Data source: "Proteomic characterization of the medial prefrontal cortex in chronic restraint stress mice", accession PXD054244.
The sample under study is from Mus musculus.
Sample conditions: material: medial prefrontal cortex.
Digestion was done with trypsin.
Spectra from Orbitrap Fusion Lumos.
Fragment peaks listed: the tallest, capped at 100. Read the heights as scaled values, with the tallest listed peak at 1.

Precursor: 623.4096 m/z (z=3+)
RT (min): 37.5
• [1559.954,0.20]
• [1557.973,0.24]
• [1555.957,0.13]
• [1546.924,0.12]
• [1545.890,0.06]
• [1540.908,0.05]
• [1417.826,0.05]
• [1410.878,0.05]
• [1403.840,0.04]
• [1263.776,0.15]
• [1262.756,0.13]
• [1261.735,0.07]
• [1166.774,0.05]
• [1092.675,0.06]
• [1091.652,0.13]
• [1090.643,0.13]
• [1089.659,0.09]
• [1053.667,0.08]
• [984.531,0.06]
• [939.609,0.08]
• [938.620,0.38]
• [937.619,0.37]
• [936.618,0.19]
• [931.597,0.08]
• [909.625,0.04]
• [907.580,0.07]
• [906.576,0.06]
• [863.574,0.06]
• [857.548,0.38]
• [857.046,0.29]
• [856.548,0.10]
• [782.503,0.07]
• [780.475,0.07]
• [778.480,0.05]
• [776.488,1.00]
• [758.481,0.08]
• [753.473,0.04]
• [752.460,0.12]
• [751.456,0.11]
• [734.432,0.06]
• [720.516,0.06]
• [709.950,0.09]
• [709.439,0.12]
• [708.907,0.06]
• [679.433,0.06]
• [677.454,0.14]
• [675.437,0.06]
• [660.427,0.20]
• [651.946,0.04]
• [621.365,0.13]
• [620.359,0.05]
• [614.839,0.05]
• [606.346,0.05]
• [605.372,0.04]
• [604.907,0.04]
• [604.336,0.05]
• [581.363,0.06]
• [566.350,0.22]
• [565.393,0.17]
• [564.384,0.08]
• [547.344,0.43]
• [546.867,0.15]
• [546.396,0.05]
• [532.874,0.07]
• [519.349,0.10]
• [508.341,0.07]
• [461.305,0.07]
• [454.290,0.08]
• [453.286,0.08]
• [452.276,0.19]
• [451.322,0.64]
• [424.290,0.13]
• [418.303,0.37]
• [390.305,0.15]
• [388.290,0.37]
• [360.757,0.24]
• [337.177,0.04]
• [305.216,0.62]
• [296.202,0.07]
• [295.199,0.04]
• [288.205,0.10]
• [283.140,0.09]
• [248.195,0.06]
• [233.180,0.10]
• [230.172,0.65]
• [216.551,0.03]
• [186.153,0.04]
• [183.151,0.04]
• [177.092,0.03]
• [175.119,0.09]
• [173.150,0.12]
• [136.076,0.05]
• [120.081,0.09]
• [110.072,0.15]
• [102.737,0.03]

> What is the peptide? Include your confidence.
(tmtpro)-LELK(tmtpro)PIDK(tmtpro), almost certain, 99%

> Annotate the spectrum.
- 305.22: intact tag
- 390.31: a1
- 418.30: b1
- 451.32: y1
- 519.35: a2
- 546.87: b4^2
- 547.34: b2
- 566.35: y2
- 604.91: y5^2
- 651.95: b6^2
- 660.43: b3
- 675.44: internal ELK(tmtpro)
- 679.43: y3
- 758.48: y4-18
- 776.49: y4

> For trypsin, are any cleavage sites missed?
The peptide contains none.

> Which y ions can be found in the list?
y1, y2, y3, y4 and y5.